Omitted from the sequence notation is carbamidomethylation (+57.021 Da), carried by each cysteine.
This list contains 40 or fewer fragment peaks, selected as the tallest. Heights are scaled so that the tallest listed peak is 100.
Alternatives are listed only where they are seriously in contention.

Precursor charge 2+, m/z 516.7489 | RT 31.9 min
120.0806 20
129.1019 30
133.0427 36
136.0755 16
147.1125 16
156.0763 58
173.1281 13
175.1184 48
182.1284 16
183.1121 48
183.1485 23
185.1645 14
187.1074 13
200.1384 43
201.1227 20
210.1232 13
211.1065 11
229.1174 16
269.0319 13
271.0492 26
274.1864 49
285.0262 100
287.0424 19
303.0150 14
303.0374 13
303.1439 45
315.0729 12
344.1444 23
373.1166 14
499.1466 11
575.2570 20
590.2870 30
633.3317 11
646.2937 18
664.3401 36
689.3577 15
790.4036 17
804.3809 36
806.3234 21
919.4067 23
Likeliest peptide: LDDVSNDVR
P(correct): 0.99
Modified residues: none; Error: -4.9 ppm; Matched intensity: 26%; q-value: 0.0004; Protein match: Dynein axonemal assembly factor 5 (DNAAF5, Q86Y56); Protein's organism: Homo sapiens; Neutral mass: 1031.483 Da
Matched peaks:
274.1864  y2
175.1184  y1
804.3809  y7
590.2870  y5
919.4067  y8
344.1444  b3
201.1227  a2
229.1174  b2
689.3577  y6
211.1065  b2-H2O

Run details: The sample was sourced from Homo sapiens. Recorded for this sample: strain: hTERT ipn02.3 2lambda Schwann cell line; material: cultured Schwann cells; genotype: NF2 knockout; clone: NF2 knockout clone 3; medium: DMEM with 10% fetal bovine serum; extract: multiplexed kinase inhibitor bead (MIB) enrichment. The digestion used trypsin. Acquisition: HCD on Q Exactive HF.